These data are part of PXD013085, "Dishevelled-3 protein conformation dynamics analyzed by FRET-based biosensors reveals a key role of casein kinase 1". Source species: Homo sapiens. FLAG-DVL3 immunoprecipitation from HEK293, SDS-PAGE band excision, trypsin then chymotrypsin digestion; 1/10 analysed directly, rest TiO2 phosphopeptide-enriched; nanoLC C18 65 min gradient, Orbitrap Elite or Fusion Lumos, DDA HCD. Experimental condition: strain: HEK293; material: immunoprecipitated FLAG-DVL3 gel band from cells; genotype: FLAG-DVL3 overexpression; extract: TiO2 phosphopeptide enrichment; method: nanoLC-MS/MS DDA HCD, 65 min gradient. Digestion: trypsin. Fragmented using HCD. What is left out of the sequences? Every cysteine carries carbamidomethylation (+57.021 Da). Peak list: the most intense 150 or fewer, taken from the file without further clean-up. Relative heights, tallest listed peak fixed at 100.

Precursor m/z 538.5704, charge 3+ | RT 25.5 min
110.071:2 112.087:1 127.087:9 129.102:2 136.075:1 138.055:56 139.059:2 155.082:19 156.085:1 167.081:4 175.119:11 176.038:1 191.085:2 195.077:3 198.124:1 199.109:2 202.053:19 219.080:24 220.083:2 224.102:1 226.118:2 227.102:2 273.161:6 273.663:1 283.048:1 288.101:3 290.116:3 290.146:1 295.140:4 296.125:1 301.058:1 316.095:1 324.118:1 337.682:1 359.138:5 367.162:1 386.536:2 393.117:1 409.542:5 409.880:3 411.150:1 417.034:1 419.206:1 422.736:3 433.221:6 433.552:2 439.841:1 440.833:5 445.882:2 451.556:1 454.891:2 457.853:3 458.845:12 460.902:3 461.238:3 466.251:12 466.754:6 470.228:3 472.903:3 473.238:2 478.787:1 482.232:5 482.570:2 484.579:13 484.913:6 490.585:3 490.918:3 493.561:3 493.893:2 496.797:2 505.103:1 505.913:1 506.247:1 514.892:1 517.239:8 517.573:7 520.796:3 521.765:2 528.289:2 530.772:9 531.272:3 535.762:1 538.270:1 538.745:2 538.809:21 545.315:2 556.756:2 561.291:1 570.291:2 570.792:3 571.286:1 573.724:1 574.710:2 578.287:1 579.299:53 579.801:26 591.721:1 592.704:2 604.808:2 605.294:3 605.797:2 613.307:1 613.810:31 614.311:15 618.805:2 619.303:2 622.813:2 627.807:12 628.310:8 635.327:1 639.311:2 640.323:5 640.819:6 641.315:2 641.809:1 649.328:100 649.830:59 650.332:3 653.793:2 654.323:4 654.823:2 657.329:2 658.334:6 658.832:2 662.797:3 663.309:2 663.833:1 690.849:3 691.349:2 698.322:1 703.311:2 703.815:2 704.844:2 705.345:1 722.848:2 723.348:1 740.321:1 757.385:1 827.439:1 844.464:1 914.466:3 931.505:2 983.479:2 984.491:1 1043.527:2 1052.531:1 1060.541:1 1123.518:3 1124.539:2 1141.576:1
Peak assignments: 175.119 is y1 +R; 290.146 is y2 +D; 545.315 is y4 +VR; 273.161 is y4^2; 337.682 is y5^2 +E; 844.464 is y7 +GL; 422.736 is y7^2; 931.505 is y8 +S; 466.251 is y8^2; 1060.541 is y9 +E; 530.772 is y9^2; 579.299 is y10^2 +P; 698.322 is y12^2 +AS(+79.97); 514.892 is y13^3 +M(+15.99); 219.080 is b2 +AM(+15.99); 290.116 is b3 +A; 528.289 is y4-NH3; 657.329 is y5-NH3; 827.439 is y7-NH3; 914.466 is y8-NH3; 521.765 is y9-H2O^2; 570.291 is y10-H2O^2; 570.792 is y10-NH3^2; 613.810 is y11-H3PO4^2; 653.793 is y11-H2O^2; 649.328 is y12-H3PO4^2; 722.848 is y13-H3PO4^2; 155.082 is b2-CH4SO; 226.118 is b3-CH4SO; 359.138 is b4-H3PO4; 393.117 is b4-CH4SO; 191.085 is a2; 505.913 is p-H3PO4^3; 517.239 is p-CH4SO^3; 199.109 is int PE-CO; 227.102 is int PE; 112.087 is imm(R-NH3); 156.085 is b2-CH4SO+i; 220.083 is b2+i; 273.663 is y4^2+i; 466.754 is y8^2+i; 506.247 is p-H3PO4^3+i; 517.573 is p-CH4SO^3+i; 531.272 is y9^2+i; 579.801 is y10^2+i; 614.311 is y11-H3PO4^2+i; 649.830 is y12-H3PO4^2+i; 650.332 is y12-H3PO4^2+2i; 723.348 is y13-H3PO4^2+i
Top candidate: AM(+15.99)AS(+79.97)PESGLEVRDR
Chance of being right: 99%
Mods: oxidation on M2 and phosphorylation on S4
Chemical formula: C61H105N20O27PS
Theoretical neutral mass: 1612.6916 Da
Bond coverage: 11 of 13
From protein: Segment polarity protein dishevelled homolog DVL-3 (DVL3, Q92997)
Position in protein: 418-431
Observed mass: 1612.689 Da
Residues the ladder does not order: G8-L9, V11-R12